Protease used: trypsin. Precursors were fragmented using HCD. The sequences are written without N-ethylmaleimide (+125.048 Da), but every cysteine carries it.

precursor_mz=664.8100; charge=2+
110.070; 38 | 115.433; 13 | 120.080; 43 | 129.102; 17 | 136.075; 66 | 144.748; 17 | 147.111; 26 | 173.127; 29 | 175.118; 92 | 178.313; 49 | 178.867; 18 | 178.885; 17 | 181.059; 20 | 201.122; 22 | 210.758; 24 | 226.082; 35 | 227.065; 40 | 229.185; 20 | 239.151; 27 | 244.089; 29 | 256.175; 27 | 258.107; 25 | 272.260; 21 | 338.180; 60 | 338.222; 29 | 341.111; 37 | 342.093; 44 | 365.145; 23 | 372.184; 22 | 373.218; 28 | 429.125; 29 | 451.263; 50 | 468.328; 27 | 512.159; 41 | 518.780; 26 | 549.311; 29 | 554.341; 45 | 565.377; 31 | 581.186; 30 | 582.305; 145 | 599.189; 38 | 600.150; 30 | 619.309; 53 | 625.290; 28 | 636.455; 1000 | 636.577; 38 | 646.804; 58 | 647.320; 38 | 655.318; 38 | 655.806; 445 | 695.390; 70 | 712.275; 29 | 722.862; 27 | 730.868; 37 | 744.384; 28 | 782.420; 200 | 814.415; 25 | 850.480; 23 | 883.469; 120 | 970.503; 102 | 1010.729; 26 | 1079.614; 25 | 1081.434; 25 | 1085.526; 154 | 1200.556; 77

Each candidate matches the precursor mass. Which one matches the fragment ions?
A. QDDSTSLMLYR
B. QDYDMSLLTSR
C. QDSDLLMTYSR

A, namely QDDSTSLMLYR. Totals of matched b and y ions: 11 for A, 4 for B and 5 for C.

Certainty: very high, 99%
Assigned peaks: 175.12 y1, 338.18 y2, 451.26 y3, 582.31 y4, 695.39 y5, 782.42 y6, 883.47 y7, 970.50 y8, 1085.53 y9, 1200.56 y10, 244.09 b2, 226.08 b2-H2O, 227.07 b2-NH3, 341.11 b3-H2O, 342.09 b3-NH3, 429.13 b4-NH3, 655.81 p-H2O++, 173.13 internal SL-CO, 201.12 internal SL, 136.08 imm(Y)